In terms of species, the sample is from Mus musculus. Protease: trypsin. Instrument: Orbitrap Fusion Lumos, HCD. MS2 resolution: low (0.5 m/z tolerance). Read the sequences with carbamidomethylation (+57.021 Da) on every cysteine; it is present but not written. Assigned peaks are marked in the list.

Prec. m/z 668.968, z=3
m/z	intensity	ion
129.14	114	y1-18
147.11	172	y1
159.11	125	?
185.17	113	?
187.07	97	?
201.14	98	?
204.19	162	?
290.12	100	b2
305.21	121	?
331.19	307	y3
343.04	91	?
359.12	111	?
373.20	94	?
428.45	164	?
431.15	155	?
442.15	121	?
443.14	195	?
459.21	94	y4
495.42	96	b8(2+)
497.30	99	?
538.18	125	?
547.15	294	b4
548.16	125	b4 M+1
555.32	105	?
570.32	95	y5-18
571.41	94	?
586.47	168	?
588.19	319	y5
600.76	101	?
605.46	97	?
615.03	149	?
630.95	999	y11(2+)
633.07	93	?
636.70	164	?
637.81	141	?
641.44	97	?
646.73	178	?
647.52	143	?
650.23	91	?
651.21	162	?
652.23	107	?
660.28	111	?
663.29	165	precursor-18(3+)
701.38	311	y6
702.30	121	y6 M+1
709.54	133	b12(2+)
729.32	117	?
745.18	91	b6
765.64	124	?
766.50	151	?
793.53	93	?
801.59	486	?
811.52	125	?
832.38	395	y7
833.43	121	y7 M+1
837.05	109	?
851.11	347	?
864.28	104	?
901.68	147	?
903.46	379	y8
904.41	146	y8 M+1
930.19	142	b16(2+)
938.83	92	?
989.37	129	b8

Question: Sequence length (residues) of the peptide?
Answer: 17 residues.

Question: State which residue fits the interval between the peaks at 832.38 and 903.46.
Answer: The interval measures 71.08 and matches alanine (A), residue mass 71.04.

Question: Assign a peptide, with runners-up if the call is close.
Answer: CEEQPTEDIAMIEQPSK [confident, 99%]